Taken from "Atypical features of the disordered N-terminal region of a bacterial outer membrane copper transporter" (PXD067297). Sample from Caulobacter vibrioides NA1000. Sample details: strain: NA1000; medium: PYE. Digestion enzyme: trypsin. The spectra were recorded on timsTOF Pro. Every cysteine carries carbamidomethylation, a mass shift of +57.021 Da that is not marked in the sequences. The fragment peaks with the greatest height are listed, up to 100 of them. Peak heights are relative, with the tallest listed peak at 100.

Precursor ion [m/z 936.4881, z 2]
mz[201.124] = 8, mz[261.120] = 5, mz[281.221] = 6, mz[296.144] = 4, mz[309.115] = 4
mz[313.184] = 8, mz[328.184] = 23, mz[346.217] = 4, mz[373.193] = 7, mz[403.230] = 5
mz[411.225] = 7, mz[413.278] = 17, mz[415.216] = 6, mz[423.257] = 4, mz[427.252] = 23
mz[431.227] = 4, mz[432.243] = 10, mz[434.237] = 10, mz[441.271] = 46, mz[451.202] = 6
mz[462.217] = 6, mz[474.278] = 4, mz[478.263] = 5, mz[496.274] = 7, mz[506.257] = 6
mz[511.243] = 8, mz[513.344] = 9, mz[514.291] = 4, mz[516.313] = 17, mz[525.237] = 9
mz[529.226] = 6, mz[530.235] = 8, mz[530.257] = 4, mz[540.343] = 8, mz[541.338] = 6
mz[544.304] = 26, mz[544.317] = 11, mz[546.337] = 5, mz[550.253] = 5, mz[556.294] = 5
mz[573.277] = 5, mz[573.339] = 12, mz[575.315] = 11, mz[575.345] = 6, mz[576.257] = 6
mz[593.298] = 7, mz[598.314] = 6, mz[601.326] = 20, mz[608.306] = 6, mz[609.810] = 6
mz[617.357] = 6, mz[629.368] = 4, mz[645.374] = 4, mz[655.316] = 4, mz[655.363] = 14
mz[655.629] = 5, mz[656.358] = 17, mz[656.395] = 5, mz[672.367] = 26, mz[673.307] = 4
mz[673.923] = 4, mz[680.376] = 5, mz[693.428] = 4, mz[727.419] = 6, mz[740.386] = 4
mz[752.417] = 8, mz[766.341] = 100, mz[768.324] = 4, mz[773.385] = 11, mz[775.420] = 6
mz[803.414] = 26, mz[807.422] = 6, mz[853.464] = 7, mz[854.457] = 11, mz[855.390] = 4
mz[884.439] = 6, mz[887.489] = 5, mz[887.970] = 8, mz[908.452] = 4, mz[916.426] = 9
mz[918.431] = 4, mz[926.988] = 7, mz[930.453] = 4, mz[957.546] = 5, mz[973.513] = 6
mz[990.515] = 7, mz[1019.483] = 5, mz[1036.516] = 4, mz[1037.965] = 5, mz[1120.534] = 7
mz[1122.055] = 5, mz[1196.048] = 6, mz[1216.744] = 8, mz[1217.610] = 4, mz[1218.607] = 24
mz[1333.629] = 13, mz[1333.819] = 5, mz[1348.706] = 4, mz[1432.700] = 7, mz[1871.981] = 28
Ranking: {"VLDIVDPTPQ[Deamidated]TVDALM[Oxidation]K": "45%"}
Observed mass: 1870.962 Da
Explained peaks:
478.26: y_4
593.30: y_5
1120.53: y_10
1217.61: y_11
328.18: b_3
441.27: b_4
540.34: b_5
655.36: b_6
752.42: b_7
853.46: b_8
423.26: b_4-H2O
413.28: a_4